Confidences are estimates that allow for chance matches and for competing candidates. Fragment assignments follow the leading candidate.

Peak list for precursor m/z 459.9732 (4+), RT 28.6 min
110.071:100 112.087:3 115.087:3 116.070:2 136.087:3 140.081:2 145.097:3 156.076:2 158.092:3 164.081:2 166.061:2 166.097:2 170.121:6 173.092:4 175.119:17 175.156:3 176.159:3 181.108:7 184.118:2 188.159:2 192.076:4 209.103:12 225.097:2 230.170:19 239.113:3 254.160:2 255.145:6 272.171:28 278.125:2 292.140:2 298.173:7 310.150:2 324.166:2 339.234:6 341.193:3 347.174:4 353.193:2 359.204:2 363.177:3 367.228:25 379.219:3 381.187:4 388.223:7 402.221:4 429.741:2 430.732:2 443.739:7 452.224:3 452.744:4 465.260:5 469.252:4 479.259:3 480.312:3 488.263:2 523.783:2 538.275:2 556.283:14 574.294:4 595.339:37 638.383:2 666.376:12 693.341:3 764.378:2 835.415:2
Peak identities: y1 (175.119), y2 (272.171), b1 (367.228), b1 2+ (184.118), b2 (480.312), b3 (595.339), b3 2+ (298.173), b4 (666.376), b5 2+ (402.221), b6 2+ (452.744), b7 2+ (488.263), b8 2+ (523.783), y1-NH3 (158.092), y2-H2O (254.160), y2-NH3 (255.145), y3-H3PO4 (341.193), y4-H3PO4 (469.252), y5-H3PO4 (556.283), y6-H3PO4 (693.341), y6-H3PO4 2+ (347.174), y7-H3PO4 (764.378), y8-H3PO4 (835.415), b6-H2O 2+ (443.739), b7-H2O 2+ (479.259), a1 (339.234), a4 (638.383), int. TA-CO (145.097), int. TA (173.092), int. AH-CO (181.108), int. AH (209.103), int. HS (225.097), int. HT (239.113), int. AHT-H2O (292.140), int. AHT (310.150), int. AHTA (381.187), Imm-H (110.071), Imm-R-NH3 (112.087), whole tag (230.170)
Potential peptides: {"(+229.16)-HLDAHTAAHSQS(+79.97)PR": "90%", "(+229.16)-HLDAHTAAHS(+79.97)QSPR": "10%"}
The peaks do not settle the modification site.
Modified residues: a TMT 6/10/11-plex tag on the N-terminus and phosphorylation on S12
Monoisotopic mass: 1835.8631 Da
Precursor mass error: +0.3 ppm
Explained intensity: 83%
Source protein: Isoform 8 of SUN domain-containing protein 1 (SUN1, O94901-9)
Position in protein: 322-335
Organism: Homo sapiens
Observed mass: 1835.864 Da
Stretches of unproven order: H9-S12

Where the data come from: The sample material stems from Homo sapiens. Sample details: strain: KKU-213; material: biliary tract cancer cells; extract: IMAC phosphopeptide enrichment. Protease for the digest: trypsin. The experiment used Q Exactive as its mass spectrometer.